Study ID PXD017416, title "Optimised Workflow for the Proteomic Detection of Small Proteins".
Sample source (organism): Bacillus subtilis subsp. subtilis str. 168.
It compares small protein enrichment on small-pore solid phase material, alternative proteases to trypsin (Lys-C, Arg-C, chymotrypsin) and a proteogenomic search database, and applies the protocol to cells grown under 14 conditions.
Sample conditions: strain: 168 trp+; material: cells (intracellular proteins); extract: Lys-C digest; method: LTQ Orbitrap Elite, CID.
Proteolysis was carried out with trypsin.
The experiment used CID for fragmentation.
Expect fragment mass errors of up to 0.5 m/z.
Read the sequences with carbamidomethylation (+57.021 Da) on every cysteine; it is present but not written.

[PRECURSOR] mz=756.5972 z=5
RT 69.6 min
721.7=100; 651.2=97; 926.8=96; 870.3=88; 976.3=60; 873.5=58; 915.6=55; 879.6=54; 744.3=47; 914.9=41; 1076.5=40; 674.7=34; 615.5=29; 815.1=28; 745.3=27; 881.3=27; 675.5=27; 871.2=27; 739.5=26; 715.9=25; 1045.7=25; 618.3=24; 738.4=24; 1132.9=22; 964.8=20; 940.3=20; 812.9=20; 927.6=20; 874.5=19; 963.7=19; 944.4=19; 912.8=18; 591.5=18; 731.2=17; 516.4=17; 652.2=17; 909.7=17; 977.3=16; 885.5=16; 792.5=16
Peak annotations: 516.4 [y5+], 615.5 [y6+ +V], 744.3 [y7+ +E], 873.5 [y8+ +E], 944.4 [y9+ +A], 1045.7 [y10+ +T], 815.1 [y15++], 879.6 [y16++ +E], 914.9 [y17++ +A], 964.8 [y18++ +V], 870.3 [b17++], 926.8 [b18++ +L], 976.3 [b19++ +V], 1076.5 [b21++ +AE], 1132.9 [b22++ +L], 885.5 [a9+], 745.3 [y7+ 13C], 874.5 [y8+ 13C]
Candidates:
1. LN(+0.98)GGAM(+15.99)RVPTPNVSLVDLVAELNQEVTAEEVNAALK, 65%
2. LNGGAM(+15.99)RVPTPN(+0.98)VSLVDLVAELNQEVTAEEVNAALK, 10%
3. LNGGAM(+15.99)R(+0.98)VPTPNVSLVDLVAELNQEVTAEEVNAALK, 5%
These differ only in where the modification sits.
Observed mass: 3777.950 Da